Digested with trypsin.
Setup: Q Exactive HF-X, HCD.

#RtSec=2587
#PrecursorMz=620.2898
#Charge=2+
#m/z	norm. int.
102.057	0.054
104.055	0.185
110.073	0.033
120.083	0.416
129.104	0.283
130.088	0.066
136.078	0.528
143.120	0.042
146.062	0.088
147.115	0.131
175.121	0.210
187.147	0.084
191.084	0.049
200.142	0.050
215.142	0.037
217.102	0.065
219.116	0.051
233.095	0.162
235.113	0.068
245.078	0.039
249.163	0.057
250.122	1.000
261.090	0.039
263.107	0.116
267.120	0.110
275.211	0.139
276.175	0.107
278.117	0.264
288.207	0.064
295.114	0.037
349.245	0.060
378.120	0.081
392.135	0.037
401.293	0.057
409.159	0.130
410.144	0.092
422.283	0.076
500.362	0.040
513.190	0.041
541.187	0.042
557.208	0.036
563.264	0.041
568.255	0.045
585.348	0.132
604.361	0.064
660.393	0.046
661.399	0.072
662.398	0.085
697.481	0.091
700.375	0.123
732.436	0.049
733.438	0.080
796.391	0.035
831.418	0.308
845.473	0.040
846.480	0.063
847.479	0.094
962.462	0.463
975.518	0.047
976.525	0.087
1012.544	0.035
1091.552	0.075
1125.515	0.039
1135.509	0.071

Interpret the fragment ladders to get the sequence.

At charge 2+, a precursor m/z of 620.2898 gives a neutral mass of 1238.565 Da.

Stepping through the y ions from the C-terminus, beginning from water plus a proton (19.018):
y1 147.115: +128.097 = K
y2 275.211: +128.096 = K
y3 422.283: +147.072 = F
y4 585.348: +163.065 = Y
y5 700.375: +115.027 = D
y6 831.418: +131.043 = M
y7 962.462: +131.044 = M
Last y ion to whole peptide (MH+): 277.11 = a gap (could be N + Y, in either order)

b ladder (N-terminus first), start = proton (1.007):
b2 278.117: +277.110 = a gap (could be N + Y, in either order)
b3 409.159: +131.042 = M

From these steps alone: [277.110 Da]MMDYFKK.

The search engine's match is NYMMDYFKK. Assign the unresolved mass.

277.110: NY, 277.106 by calculation
Its calculated mass is 1238.546 Da, and the precursor gives 1238.565.

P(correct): 99%
Peaks accounted for: 147.115 -> y1; 275.211 -> y2; 422.283 -> y3; 585.348 -> y4; 700.375 -> y5; 831.418 -> y6; 962.462 -> y7; 563.264 -> y8²⁺; 278.117 -> b2; 409.159 -> b3; 129.104 -> y1-H2O; 130.088 -> y1-NH3; 261.090 -> b2-NH3; 392.135 -> b3-NH3; 250.122 -> a2; 267.120 -> int. YM-CO; 276.175 -> int. FK; 295.114 -> int. YM; 378.120 -> int. MMD; 410.144 -> int. MDY; 541.187 -> int. YMMD; 104.055 -> imm. M; 120.083 -> imm. F; 136.078 -> imm. Y
Likely interfering peptide: FDENAC[+57.0215]VIIR (2+), giving 175.121 -> y1; 263.107 -> b2; 288.207 -> y2; 401.293 -> y3; 500.362 -> y4; 660.393 -> y5; 845.473 -> y7